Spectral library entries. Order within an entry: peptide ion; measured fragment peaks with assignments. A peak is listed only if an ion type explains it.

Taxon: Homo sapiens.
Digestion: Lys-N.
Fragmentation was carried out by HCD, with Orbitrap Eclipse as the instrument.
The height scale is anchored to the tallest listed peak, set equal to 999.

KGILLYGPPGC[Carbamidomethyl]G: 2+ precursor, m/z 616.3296
127.086 86 internal GP-28
133.043 347 imm(C(cam))
136.075 300 imm(Y)
155.081 146 internal GP
186.124 31 b2
199.180 23 internal IL-28
218.059 96 y2-18
227.175 34 internal IL
236.070 413 y2
252.134 77 internal GPP
271.212 37 a3
281.197 23 b3-18
284.197 63 internal GIL
293.091 54 y3
299.207 124 b3
309.155 60 internal GPPG
315.113 48 internal PGC[Carbamidomethyl]
318.146 24 internal YGP
344.723 32 b6^2
373.233 64 b7^2
384.297 110 a4
390.144 410 y4
394.282 34 b4-18
397.280 38 internal GILL
412.290 247 b4
421.759 38 b8^2
487.195 749 y5
489.792 46 b10-18^2
497.380 155 a5
507.367 27 b5-18
525.375 302 b5
544.218 383 y6
607.322 41 p-18^2
670.425 27 b6-18
688.439 300 b6
717.464 33 a7
727.451 67 b7-18
745.460 999 b7
824.495 24 b8-18
842.510 203 b8
978.576 25 b10-18
996.586 491 b10
Probability: 99%

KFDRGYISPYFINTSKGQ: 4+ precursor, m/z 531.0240
120.081 999 imm(F)
129.114 32 imm(R)
136.075 316 imm(Y)
185.093 40 internal SP
198.124 26 internal SK-18
216.098 65 internal NT
216.134 116 internal SK
228.134 30 internal IN
233.128 102 internal PY-28
261.124 62 internal PY
308.656 45 y6-18^2
309.150 31 y6-17^2
317.184 22 internal TSK
332.192 131 y3
348.154 37 internal SPY
365.193 21 y7-18^2
374.204 25 y7^2
419.224 162 y4
440.738 36 b7^2
475.246 85 b8-18^2
484.253 214 b8^2
502.266 34 y5-18
520.271 195 y5
523.778 96 b9-18^2
524.272 92 b9-17^2
532.778 329 b9^2
605.307 25 b10-18^2
605.807 36 b10-18^2 13C
614.309 445 b10^2
616.301 98 y6-18
617.292 223 y6-17
634.313 374 y6
687.844 197 b11^2
729.392 27 y7-18
730.378 65 y7-17
747.403 71 y7
767.388 41 b6
852.475 22 a7
880.461 46 b7
949.487 87 b8-18
967.502 114 b8
1199.620 46 a10
1227.619 149 b10
Probability: 99%